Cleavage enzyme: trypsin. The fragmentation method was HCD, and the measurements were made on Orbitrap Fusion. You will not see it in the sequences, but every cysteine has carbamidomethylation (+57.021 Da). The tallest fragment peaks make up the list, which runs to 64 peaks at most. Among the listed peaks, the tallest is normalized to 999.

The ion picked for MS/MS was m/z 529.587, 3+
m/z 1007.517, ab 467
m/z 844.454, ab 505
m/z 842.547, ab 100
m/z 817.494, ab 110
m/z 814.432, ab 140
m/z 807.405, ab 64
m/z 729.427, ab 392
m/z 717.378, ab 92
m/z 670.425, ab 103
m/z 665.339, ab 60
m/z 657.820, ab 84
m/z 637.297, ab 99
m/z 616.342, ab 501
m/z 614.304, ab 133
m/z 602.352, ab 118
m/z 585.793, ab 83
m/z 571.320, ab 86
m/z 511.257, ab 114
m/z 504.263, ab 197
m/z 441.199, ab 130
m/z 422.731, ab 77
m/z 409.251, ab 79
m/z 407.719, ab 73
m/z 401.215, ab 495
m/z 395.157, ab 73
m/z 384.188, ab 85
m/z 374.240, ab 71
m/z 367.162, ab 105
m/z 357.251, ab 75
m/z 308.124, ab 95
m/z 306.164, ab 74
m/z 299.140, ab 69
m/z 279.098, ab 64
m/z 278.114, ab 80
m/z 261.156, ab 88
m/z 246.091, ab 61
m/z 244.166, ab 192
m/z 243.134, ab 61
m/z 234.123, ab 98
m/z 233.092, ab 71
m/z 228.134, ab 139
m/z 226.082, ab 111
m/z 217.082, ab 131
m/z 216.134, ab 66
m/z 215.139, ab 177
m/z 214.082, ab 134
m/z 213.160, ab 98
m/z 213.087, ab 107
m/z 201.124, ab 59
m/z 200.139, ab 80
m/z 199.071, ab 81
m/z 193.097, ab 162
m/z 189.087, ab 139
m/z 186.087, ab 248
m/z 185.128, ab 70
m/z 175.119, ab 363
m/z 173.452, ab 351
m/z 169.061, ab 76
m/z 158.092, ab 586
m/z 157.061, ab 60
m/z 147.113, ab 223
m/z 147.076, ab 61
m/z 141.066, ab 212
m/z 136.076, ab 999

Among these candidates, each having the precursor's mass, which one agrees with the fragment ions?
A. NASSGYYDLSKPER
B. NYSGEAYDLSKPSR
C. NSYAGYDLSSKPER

Best fit: A
Counting the matched b and y ions gives 12 for A, 2 for B and 3 for C.

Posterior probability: 99%
Identified fragments:
mz,ion
136.076,immonium Y
158.092,a2
169.061,b2-NH3
175.119,y1
186.087,b2
201.124,int. LS
216.134,int. SK
279.098,int. YD
308.124,int. SGY
384.188,y3-NH3
395.157,int. SSGY
401.215,y3
422.731,y7++
504.263,y8++
585.793,y9++
614.304,y10++
616.342,y5
657.820,y11++
729.427,y6
844.454,y7
1007.517,y8